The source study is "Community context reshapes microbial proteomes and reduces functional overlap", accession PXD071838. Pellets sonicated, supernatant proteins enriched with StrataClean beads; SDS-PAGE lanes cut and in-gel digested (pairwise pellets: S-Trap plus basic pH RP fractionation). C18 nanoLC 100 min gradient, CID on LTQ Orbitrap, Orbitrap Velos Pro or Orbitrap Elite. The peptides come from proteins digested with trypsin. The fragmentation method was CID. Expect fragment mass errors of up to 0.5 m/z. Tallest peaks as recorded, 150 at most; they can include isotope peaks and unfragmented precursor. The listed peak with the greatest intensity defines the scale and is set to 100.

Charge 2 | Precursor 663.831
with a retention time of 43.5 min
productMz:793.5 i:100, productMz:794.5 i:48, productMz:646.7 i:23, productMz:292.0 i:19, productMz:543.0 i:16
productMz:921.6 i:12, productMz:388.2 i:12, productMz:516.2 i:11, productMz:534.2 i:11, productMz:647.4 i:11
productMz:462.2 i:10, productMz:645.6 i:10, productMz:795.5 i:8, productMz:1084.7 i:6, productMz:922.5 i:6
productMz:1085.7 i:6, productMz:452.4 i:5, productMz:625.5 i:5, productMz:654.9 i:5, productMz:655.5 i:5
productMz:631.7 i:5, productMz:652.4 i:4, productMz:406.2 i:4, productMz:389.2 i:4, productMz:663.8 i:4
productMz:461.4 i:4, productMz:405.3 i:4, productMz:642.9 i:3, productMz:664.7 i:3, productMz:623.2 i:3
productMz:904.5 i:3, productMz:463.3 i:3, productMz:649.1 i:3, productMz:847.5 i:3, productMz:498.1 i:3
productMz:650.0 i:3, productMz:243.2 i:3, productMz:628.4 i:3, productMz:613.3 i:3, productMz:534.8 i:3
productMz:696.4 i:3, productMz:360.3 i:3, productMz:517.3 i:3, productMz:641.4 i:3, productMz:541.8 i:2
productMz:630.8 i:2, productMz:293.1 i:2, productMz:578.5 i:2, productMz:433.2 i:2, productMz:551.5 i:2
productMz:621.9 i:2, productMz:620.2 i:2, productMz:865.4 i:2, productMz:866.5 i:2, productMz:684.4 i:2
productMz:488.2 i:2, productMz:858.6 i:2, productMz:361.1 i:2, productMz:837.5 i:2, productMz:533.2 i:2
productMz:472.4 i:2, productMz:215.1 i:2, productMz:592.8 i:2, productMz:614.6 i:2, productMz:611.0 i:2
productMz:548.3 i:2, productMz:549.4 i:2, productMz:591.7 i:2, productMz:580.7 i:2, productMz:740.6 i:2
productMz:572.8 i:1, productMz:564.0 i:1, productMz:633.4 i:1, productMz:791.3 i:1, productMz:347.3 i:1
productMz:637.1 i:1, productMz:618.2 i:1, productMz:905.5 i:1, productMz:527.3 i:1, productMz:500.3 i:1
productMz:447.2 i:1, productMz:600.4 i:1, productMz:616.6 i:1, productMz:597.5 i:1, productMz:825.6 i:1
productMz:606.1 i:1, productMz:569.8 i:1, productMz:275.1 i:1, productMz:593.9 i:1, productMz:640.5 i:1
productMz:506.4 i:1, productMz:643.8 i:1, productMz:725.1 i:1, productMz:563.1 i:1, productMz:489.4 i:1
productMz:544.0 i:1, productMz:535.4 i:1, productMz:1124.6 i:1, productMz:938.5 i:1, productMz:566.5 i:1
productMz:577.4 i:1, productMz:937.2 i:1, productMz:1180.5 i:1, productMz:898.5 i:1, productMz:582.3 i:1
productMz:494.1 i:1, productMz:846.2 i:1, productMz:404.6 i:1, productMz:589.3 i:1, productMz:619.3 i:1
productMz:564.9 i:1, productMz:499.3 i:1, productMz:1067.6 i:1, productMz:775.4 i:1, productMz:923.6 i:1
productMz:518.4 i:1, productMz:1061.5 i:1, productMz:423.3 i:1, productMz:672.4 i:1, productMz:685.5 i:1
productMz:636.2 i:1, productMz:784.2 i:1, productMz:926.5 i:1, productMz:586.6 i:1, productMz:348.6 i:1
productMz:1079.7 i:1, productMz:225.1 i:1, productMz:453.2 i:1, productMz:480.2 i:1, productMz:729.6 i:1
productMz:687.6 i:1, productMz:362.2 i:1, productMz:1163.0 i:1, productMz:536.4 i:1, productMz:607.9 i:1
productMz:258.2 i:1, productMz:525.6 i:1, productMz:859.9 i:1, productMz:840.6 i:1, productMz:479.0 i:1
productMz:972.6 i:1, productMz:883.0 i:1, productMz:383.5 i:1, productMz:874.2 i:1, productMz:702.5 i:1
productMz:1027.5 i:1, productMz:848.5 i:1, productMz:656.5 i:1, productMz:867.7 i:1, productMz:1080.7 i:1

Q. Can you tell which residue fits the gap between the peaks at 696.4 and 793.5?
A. It works out to 97.1, which fits proline (P) (residue mass 97.1).

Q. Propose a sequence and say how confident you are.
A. ELYQPAYDVTK
ID confidence: near certain
Lower-ranked matches: -

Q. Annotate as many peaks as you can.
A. y4 at 462.2 | y6 at 696.4 | y7 at 793.5 | y8 at 921.6 | y8(2+) at 461.4 | y9 at 1084.7 | y9(2+) at 543.0 | b2 at 243.2 | b3 at 406.2 | b4 at 534.2 | b7 at 865.4 | y8-NH3 at 904.5 | b3-H2O at 388.2 | b4-H2O at 516.2 | b5-H2O at 613.3 | b6-H2O at 684.4 | b7-H2O at 847.5 | b3-H2O M+1 at 389.2 | y4 M+1 at 463.3 | b6-H2O M+1 at 685.5 | y7 M+1 at 794.5 | b7-H2O M+1 at 848.5 | y8-NH3 M+1 at 905.5 | y8 M+1 at 922.5

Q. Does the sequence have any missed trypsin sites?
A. No missed cleavages.

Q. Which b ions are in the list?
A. b2, b3, b4 and b7.

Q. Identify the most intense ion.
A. The ion observed at m/z 793.5 is y7. It represents the last 7 residues (PAYDVTK), charge 1+.

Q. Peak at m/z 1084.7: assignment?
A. m/z 1084.7 represents y9, namely the last 9 residues (YQPAYDVTK), charge 1+.